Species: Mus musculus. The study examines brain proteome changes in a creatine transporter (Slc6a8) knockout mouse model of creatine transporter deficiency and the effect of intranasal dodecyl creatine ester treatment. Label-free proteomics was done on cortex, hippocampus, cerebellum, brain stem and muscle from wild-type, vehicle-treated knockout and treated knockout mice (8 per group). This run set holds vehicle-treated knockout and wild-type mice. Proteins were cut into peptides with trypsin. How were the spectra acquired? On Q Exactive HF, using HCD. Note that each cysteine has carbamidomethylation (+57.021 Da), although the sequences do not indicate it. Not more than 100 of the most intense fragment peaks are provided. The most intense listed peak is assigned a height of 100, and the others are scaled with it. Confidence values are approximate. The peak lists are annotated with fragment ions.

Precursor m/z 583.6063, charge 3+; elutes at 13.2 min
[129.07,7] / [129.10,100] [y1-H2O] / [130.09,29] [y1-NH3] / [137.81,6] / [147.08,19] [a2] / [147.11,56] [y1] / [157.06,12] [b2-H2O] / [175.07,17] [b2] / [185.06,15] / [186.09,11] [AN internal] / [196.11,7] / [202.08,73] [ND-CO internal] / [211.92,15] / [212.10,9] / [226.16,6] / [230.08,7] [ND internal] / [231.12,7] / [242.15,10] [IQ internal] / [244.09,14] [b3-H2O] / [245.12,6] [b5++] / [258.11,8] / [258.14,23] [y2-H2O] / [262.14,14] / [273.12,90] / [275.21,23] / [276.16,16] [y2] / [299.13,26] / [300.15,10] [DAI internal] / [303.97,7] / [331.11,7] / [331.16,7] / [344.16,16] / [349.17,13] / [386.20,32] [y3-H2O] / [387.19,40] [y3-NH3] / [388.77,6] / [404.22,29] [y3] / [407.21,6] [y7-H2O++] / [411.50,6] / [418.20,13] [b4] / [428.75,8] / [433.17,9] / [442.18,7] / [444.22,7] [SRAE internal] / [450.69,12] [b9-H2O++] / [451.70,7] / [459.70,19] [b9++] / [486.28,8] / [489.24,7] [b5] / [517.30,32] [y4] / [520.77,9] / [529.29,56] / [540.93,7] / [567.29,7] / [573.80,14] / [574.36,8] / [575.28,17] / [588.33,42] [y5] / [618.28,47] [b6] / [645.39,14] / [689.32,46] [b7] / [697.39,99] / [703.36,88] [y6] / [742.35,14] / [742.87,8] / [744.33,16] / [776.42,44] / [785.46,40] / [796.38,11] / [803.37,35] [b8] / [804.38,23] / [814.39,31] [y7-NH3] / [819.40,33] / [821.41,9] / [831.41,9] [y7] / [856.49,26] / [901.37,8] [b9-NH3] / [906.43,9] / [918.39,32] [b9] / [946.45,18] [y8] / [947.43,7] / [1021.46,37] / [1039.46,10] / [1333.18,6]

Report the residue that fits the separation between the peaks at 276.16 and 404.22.
Between the peaks lies a gap of 128.06, matching glutamine (Q), for which the residue mass is 128.06.

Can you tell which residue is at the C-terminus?
The residue is lysine (K).

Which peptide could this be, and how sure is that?
#1 SSSRAEANDQDAIQEK (99%)

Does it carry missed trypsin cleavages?
The sequence shows 1: after R4.

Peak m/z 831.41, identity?
Peak m/z 831.41 -> y7: the last 7 residues (QDAIQEK), charge 1+.

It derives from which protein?
Myotilin (Myot, Q9JIF9), residues 229 to 244.